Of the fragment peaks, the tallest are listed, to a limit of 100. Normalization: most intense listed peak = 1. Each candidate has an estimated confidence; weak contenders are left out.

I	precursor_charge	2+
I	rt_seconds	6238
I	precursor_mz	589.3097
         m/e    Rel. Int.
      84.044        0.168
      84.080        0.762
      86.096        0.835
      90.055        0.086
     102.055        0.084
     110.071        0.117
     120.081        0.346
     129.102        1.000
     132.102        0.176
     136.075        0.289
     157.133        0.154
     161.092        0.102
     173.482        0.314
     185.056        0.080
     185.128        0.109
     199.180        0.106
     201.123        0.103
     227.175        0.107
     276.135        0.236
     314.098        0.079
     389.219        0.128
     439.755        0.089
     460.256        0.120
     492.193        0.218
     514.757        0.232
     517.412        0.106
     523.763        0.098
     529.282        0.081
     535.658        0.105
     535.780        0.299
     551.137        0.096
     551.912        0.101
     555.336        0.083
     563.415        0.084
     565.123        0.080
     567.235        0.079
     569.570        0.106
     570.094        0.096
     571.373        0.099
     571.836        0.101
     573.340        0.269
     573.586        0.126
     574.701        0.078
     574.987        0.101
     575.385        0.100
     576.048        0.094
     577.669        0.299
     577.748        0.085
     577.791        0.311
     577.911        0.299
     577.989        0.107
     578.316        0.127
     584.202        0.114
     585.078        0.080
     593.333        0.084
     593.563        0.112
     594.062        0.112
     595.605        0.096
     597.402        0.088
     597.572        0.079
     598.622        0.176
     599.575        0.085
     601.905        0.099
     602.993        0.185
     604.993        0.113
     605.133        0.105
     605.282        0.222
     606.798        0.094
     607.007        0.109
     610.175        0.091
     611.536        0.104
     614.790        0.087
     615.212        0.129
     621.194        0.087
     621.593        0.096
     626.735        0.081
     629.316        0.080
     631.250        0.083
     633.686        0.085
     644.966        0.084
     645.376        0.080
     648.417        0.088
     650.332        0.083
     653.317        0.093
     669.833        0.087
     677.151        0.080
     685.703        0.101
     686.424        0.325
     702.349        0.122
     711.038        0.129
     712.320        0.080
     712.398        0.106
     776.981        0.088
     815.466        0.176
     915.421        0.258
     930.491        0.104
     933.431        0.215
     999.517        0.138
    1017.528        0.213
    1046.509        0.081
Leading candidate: ALFQLLEDSAA, probability 0.99
Modified residues: none | Molecular formula: C53H84N12O18 | Calculated mass: 1176.6027 Da | Precursor error: +1.9 ppm | Share of listed intensity explained: 25% | Observed mass: 1176.605 Da | Residues whose order the peaks leave open: A1-L2, F3-Q4
Fragment annotation: immonium E-H2O (84.044), immonium L/I (86.096), y1 (90.055), immonium E (102.055), immonium F (120.081), a2 (157.133), y2 (161.092), b2 (185.128), int. LFQ (389.219), b4 (460.256), y5 (492.193), b5-H2O (555.336), b5 (573.340), y6 (605.282), b6 (686.424), b7 (815.466), b8 (930.491), b9-H2O (999.517), b9 (1017.528)

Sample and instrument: organism=Homo sapiens. Sample conditions: run type: fraction series; strain: SK-N-MC expressing HLA-A*02:01; material: cells; health: Ewing sarcoma; treatment: interferon gamma; dose: 100 IU/mL; time: 24 h; extract: HLA class I peptides (bb7.2 immunoprecipitation); fraction: 7. Take into account that no protease digestion was applied to these peptides. MS instrument: Orbitrap Fusion | fragmentation: HCD.